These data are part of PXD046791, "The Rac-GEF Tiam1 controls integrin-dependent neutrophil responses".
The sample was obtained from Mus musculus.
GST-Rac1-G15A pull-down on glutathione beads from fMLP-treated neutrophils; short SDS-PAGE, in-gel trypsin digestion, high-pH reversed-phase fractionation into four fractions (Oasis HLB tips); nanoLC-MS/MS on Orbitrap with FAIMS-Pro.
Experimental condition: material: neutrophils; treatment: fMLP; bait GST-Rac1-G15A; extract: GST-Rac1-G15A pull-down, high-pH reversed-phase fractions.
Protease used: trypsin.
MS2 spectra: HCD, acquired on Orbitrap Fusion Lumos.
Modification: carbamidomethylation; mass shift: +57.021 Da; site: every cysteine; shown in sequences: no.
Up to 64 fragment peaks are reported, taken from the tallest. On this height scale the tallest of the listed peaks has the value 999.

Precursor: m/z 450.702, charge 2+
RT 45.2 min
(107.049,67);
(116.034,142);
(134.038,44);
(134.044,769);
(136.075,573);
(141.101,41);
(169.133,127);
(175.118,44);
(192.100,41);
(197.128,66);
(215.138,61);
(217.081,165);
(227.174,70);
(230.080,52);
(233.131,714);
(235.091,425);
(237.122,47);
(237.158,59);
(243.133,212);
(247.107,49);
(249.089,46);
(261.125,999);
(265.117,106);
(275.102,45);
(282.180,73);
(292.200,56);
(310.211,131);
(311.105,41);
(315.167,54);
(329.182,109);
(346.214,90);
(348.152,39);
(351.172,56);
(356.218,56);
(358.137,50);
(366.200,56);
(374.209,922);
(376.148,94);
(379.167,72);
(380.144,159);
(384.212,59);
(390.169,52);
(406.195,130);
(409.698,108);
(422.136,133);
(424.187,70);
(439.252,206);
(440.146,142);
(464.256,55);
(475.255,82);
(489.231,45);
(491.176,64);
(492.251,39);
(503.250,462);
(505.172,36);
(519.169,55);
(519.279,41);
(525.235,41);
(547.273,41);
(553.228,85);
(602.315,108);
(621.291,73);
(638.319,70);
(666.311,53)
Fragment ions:
y1+ 134.044
y2+ 235.091
b2+ 261.125
b3+ 374.209
b4+ 503.250
b5+ 666.311
y1-H2O+ 116.034
y2-H2O+ 217.081
y3-H2O+ 380.144
b2-CH4SO+ 197.128
b3-CH4SO+ 310.211
b4-CH4SO+ 439.252
b5-CH4SO+ 602.315
a2+ 233.131
a3+ 346.214
a4+ 475.255
a5+ 638.319
int(LE-CO) 215.138
int(LL) 227.174
int(YT-CO) 237.122
int(LE) 243.133
int(YT-H2O) 247.107
int(YT) 265.117
int(LLE) 356.218
int(LEY) 406.195
int(LLEY) 519.279
imm Y 136.075
Candidate peptides:
1. M[Oxidation]LLEYTD, 98%
Modifications: oxidation on M1
Calculated mass: 899.3946 Da
Matched intensity: 74%
Cleavages seen: 5 of 6
Organism: Mus musculus
Neutral mass: 899.389 Da
Peptide ends: one end was not made by the enzyme
Stretches of unproven order: M1-L2